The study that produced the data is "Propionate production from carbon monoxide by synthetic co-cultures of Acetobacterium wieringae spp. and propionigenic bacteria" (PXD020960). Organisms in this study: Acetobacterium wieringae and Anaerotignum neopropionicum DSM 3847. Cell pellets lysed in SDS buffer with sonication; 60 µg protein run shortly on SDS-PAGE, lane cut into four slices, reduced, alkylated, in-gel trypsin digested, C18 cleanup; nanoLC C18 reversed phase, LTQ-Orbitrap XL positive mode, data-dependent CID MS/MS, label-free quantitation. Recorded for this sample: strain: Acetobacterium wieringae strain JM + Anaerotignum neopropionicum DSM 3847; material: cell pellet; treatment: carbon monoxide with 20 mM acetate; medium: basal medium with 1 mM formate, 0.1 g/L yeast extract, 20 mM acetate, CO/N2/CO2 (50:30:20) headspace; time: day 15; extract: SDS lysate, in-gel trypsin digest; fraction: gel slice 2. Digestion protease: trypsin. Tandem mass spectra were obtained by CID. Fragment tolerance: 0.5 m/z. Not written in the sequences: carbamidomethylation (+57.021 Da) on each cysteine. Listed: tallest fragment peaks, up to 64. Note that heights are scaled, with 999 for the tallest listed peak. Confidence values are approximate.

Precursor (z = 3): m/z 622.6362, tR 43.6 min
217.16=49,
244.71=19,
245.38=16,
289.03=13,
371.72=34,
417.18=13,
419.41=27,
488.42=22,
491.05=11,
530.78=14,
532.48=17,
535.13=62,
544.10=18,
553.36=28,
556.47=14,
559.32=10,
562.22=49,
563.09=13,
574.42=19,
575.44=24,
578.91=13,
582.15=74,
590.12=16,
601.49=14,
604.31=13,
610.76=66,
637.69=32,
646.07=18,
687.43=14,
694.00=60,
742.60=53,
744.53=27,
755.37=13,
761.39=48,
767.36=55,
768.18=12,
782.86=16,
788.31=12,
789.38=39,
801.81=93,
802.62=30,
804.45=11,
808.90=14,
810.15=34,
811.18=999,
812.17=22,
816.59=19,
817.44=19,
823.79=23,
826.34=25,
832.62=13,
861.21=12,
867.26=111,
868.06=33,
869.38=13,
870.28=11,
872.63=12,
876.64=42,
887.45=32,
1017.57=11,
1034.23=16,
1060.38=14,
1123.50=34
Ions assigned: 488.42 y4 | 575.44 y5 | 761.39 y7 | 826.34 y15++ | 887.45 b8 | 553.36 b10++ | 789.38 b15++
Putative peptide: TLNNLMEAFAGESQANR
Probability: 0.90
PTMs: none
Formula: C77H124N24O28S
Theoretical neutral mass: 1864.8738 Da
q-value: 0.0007
Measured neutral mass: 1864.887 Da